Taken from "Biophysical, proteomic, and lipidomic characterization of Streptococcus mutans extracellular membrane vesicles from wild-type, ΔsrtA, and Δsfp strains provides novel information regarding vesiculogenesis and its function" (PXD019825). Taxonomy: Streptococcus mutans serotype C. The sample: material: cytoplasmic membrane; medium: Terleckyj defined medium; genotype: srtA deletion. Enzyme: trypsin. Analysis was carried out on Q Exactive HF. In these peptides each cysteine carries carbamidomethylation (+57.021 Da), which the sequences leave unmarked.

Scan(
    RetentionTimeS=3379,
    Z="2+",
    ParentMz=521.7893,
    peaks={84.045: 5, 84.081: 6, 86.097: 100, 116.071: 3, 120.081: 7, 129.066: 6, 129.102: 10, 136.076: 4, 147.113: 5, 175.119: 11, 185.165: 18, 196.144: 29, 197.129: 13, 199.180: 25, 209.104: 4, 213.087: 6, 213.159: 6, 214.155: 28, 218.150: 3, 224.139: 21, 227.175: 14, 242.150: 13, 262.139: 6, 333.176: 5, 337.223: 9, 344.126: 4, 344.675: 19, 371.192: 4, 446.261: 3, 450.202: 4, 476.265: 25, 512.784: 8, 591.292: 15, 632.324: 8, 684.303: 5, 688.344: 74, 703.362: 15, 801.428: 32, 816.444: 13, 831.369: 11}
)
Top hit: QILPDMVAR, confident, 99%
Monoisotopic mass: 1041.5641 Da | Precursor error: -0.1 ppm | Backbone bonds with an ion: 5 of 8 | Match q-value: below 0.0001 | From protein: SDR family oxidoreductase (IGS65_003040, A0AAX1K411) | Residues: 118-126 | Taxon: Streptococcus mutans
Annotated peaks: immonium L/I 86.097; y6 688.344; y7 801.428; a2 214.155; y4 476.265; b2-H2O 224.139; y6++ 344.675; y5 591.292; b2 242.150; y1 175.119; b3-H2O 337.223; parent-H2O++ 512.784; internal-PD 213.087; immonium Q-NH3 84.045; internal-PDM 344.126
Likely co-fragmented peptide: LLIAGELADK, charge 2, m/z 521.81; its peaks: y1 147.113; b2 227.175; y2 262.139; y3 333.176; y4 446.261; y6 632.324; y7 703.362; y8 816.444